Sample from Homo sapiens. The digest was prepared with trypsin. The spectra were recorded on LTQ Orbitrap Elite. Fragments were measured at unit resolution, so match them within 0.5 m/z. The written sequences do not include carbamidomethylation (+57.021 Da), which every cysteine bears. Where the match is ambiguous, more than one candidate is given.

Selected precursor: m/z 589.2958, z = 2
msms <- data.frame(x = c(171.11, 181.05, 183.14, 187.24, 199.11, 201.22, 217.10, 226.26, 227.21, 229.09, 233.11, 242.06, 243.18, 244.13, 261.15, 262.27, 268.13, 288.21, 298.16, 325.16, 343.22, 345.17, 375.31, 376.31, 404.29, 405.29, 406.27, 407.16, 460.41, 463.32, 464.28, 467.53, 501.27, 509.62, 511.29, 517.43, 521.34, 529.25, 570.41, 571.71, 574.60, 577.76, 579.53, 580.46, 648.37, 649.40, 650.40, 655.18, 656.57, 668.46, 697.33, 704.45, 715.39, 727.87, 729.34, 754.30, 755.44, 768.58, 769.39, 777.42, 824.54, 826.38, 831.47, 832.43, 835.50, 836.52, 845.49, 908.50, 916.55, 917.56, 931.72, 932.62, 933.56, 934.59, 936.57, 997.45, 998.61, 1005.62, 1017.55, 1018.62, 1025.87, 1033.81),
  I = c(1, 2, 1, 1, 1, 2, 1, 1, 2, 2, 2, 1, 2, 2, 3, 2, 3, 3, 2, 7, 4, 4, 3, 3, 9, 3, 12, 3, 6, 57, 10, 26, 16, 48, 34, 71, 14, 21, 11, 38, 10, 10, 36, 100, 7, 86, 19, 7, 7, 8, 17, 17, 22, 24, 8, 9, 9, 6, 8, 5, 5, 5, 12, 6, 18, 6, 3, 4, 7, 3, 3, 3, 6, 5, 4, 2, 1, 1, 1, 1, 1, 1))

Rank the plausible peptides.
SGPTWWGPQR[Label:13C(6)], probability 99%

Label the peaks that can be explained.
181.05 y1
325.16 b4-18
343.22 b4
406.27 y3
407.16 y3 isotope
463.32 y4
464.28 y4 isotope
501.27 a5
511.29 b5-18
517.43 y8^2
529.25 b5
580.46 p-18^2
649.40 y5
650.40 y5 isotope
697.33 b6-18
715.39 b6
754.30 b7-18
835.50 y6
836.52 y6 isotope
936.57 y7
997.45 b9
998.61 b9 isotope

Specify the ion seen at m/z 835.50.
Peak at m/z 835.50, assigned y6: the last 6 residues (WWGPQR), charge 1+.

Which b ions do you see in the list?
b4, b5, b6 and b9.

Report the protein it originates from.
NAD(P)H-hydrate epimerase (NAXE, Q8NCW5), residues 31 to 40.